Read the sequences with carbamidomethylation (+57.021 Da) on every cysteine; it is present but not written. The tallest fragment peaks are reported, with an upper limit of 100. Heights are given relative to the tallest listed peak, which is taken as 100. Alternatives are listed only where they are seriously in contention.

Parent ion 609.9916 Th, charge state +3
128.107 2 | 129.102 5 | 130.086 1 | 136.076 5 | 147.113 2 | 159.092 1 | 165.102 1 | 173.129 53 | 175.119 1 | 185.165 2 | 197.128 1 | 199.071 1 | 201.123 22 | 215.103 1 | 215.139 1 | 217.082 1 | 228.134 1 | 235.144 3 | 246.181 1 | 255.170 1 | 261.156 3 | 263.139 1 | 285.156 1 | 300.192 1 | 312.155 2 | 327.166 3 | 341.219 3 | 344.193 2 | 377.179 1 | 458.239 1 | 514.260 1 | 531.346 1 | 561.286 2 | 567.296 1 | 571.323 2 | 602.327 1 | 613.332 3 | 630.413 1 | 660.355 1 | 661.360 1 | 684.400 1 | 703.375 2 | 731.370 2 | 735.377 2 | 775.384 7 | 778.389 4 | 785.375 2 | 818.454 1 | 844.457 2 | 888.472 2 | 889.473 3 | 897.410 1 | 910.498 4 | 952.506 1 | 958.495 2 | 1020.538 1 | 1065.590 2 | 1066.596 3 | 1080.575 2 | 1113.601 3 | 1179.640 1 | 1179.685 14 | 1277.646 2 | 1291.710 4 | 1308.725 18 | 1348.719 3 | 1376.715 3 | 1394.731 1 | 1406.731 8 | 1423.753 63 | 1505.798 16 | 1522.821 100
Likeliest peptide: HAVSGRVYNLEFNPPK
Est. probability: 0.80
Observed mass: 1826.953 Da
Identified fragments: 129.10 -> y1-H2O+, 130.09 -> y1-NH3+, 136.08 -> imm. Y, 147.11 -> y1+, 228.13 -> y4++, 341.22 -> y3+, 561.29 -> y9++, 602.33 -> y5+, 731.37 -> y6+, 735.38 -> b13-H2O++, 844.46 -> y7+, 958.50 -> y8+, 1376.72 -> y11+

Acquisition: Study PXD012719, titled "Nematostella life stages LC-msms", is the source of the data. Species sampled: Nematostella vectensis. Proteins were digested with trypsin. Instrument used: Q Exactive. Charge deconvolution was applied to those fragments whose charge was readable.